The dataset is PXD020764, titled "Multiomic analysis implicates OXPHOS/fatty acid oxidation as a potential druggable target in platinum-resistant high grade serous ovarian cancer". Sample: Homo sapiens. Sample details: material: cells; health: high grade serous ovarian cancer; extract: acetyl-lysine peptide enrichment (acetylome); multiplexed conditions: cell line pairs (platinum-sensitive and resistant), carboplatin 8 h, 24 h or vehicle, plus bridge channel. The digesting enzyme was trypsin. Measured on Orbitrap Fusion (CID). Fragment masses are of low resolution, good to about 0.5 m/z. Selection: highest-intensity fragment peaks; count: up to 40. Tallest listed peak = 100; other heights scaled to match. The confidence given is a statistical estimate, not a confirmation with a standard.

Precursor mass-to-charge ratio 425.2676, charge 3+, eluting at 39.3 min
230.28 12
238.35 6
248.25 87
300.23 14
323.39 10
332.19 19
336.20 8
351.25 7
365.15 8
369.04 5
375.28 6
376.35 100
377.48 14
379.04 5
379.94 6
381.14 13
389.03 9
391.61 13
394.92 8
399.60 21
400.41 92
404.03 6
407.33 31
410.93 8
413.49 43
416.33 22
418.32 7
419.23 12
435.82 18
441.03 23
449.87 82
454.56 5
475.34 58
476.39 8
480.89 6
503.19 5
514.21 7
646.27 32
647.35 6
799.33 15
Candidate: [TMT6plex]-GLNDK[Acetyl]VK[TMT6plex], high
Mods: a TMT 6/10/11-plex tag on the N-terminus, acetylation on K5 and a TMT 6/10/11-plex tag on K7
Calculated mass: 1272.7807 Da
Intensity explained: 50%
Cleavages seen: 4 of 6
From protein: Trifunctional enzyme subunit alpha, mitochondrial (HADHA, P40939)
Species: Homo sapiens
Precursor neutral mass: 1272.781 Da
Order taken from the database: G1-N3
Identified fragments: 376.35 -> y1; 475.34 -> y2; 238.35 -> y2++; 323.39 -> y3++; 381.14 -> y4++; 514.21 -> b3; 799.33 -> b5; 449.87 -> b6++; 441.03 -> b6-H2O++; 400.41 -> b5++ or b2; 377.48 -> y1 isotope; 476.39 -> y2 isotope